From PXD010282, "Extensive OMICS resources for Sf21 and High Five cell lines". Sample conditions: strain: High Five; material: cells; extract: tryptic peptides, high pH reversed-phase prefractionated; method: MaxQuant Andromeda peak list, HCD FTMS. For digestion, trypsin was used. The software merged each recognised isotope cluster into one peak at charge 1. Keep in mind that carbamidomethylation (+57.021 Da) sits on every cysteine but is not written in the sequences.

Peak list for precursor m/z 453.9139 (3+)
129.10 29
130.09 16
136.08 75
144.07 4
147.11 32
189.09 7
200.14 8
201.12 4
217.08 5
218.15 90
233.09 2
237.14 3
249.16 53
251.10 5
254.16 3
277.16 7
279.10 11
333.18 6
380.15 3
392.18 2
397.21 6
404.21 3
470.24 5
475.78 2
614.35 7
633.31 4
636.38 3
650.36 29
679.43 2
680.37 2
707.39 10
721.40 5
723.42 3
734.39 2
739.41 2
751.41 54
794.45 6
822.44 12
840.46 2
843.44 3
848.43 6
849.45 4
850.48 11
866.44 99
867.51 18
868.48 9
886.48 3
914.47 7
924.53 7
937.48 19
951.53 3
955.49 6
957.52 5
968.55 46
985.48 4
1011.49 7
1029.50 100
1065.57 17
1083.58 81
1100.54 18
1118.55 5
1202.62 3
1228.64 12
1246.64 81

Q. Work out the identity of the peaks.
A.
- y1, 147.11
- y2, 218.15
- y3, 333.18
- y4, 404.21
- y6, 614.35
- y8, 867.51
- y9, 968.55
- y10, 1083.58
- y11, 1246.64
- b2, 277.16
- b3, 392.18
- b7, 843.44
- y1-H2O, 129.10
- y1-NH3, 130.09
- y2-H2O, 200.14
- y2-NH3, 201.12
- y8-NH3, 850.48
- y9-NH3, 951.53
- y9-H2O 2+, 475.78
- y10-H2O, 1065.57
- y11-H2O, 1228.64
- a2, 249.16
- precursor 2+, 680.37
- int DT-CO, 189.09
- int DT, 217.08
- int YD-CO, 251.10
- int PR, 254.16
- int YD, 279.10
- int YDT, 380.15
- int PLAD, 397.21
- int DTPR, 470.24
- int PRPLAD, 650.36
- Y immonium, 136.08

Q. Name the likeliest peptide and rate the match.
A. LYDTPRPLADAK
Chance of being right: 99%

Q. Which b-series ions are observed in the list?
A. b2, b3 and b7.

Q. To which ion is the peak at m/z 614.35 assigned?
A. It is y6 at m/z 614.35: the last 6 residues (PLADAK), charge 1+.

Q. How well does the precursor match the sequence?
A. Computed m/z 453.9137, giving +0.3 ppm error.

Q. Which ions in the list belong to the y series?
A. y1, y2, y3, y4, y6, y8, y9, y10 and y11.